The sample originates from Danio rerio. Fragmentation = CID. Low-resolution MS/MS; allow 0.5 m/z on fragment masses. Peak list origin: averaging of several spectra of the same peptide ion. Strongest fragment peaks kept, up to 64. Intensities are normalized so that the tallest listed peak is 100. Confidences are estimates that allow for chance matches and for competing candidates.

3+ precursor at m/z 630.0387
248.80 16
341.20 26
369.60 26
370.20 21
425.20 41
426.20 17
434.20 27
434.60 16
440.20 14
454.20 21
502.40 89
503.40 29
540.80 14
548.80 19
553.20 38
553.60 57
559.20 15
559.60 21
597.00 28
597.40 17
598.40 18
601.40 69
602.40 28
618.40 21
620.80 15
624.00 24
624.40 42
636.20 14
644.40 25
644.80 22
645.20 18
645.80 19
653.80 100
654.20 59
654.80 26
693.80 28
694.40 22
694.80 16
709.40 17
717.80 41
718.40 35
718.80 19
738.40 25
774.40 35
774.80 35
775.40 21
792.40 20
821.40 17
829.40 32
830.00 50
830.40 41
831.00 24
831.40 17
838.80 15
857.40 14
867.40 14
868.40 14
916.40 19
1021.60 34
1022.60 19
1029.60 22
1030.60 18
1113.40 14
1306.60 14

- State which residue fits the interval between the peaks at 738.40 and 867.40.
  Delta = 129.00; match: glutamate (E) (residue mass 129.04).

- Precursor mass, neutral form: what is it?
  1887.094 Da, obtained as 3 × (m/z − 1.00728).

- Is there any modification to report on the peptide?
  Modifications to report: none.

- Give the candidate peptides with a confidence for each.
    VLQLKPINDEHVTIIR (confidence 0.99)

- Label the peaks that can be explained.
  b3 341.20; b4 or b8++ 454.20; y4 502.40; y4 isotope 503.40; y9++ 548.80; y14+++ 559.60; y5 601.40; y5 isotope 602.40; precursor-H2O+++ 624.40; b11++ 644.40; y11++ 653.80; b12++ 693.80; y12++ 717.80; y6 738.40; y13++ 774.40; y14++ 838.80; b15++ 857.40; y7 867.40; b9 1021.60; b9 isotope 1022.60; y11 1306.60